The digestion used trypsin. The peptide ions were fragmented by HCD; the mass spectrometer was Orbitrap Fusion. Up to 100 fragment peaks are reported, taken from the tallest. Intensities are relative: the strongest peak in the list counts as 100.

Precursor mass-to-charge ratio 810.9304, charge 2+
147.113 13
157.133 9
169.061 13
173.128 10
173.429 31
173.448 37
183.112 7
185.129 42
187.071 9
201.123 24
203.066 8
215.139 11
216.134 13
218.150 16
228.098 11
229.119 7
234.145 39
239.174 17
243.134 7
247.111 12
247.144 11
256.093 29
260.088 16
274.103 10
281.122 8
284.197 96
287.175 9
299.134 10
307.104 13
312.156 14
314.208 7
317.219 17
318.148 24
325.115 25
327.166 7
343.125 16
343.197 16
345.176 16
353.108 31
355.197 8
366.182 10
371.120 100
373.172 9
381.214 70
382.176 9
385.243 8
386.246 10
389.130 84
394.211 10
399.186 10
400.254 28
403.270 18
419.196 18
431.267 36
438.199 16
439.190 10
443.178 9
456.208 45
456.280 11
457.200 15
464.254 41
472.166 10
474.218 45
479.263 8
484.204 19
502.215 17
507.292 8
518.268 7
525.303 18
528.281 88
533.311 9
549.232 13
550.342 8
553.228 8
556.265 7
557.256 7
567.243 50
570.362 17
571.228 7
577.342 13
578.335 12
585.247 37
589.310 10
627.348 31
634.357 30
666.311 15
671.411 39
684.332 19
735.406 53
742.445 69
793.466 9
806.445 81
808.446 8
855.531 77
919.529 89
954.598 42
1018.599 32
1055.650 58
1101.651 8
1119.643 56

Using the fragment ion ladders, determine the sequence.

The neutral mass is 1619.846 Da for the 2+ precursor at m/z 810.9304.

y-ion ladder, read starting at the C-terminus, from H2O plus a proton (19.018):
y1 147.113: +128.095 = K
y2 218.150: +71.037 = A
y3 317.219: +99.069 = V
y4 464.254: +147.035 = M(+15.99)
y5 577.342: +113.088 = L/I
y6 634.357: +57.015 = G
y7 735.406: +101.049 = T
y8 806.445: +71.039 = A
y9 919.529: +113.084 = L/I
y10 1018.599: +99.070 = V
y11 1119.643: +101.044 = T
Last y -> MH+ (whole peptide): 501.21 = a stretch of undetermined residues

We read the b series from the N-terminus, starting from a proton (1.007):
b ion 187.071: +186.064 = possibly W, or A + D, or E + G
b ion 274.103: +87.032 = S
b ion 389.130: +115.027 = D
b ion 502.215: +113.085 = L/I

The steps fix <gap 186.064>SDLTVLATGLM[Oxidation]VAK, where a mass stands for residues that they leave open. L stands for leucine or isoleucine, which have the same mass.

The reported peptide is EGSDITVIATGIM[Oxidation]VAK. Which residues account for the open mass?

EG accounts for the 186.064 gap (calc. 186.064).
Peptide mass: 1619.844 Da (calculated).

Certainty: confident, 99%
Peak labels:
| m/z | ion |
|---|---|
| 147.11 | y1 |
| 218.15 | y2 |
| 317.22 | y3 |
| 464.25 | y4 |
| 577.34 | y5 |
| 634.36 | y6 |
| 735.41 | y7 |
| 806.45 | y8 |
| 919.53 | y9 |
| 1018.60 | y10 |
| 1119.64 | y11 |
| 187.07 | b2 |
| 274.10 | b3 |
| 389.13 | b4 |
| 502.22 | b5 |
| 201.12 | y2-NH3 |
| 400.25 | y4-CH4SO |
| 570.36 | y6-CH4SO |
| 671.41 | y7-CH4SO |
| 742.45 | y8-CH4SO |
| 855.53 | y9-CH4SO |
| 954.60 | y10-CH4SO |
| 1055.65 | y11-CH4SO |
| 169.06 | b2-H2O |
| 256.09 | b3-H2O |
| 371.12 | b4-H2O |
| 484.20 | b5-H2O |
| 585.25 | b6-H2O |
| 474.22 | a5 |
| 260.09 | internal GSD |
| 284.20 | internal VIA |
| 314.21 | internal ITV |
| 318.15 | internal GIM[Oxidation] |
| 343.20 | internal IATG |
| 373.17 | internal GSDI |
| 385.24 | internal TVIA |
| 419.20 | internal TGIM[Oxidation] |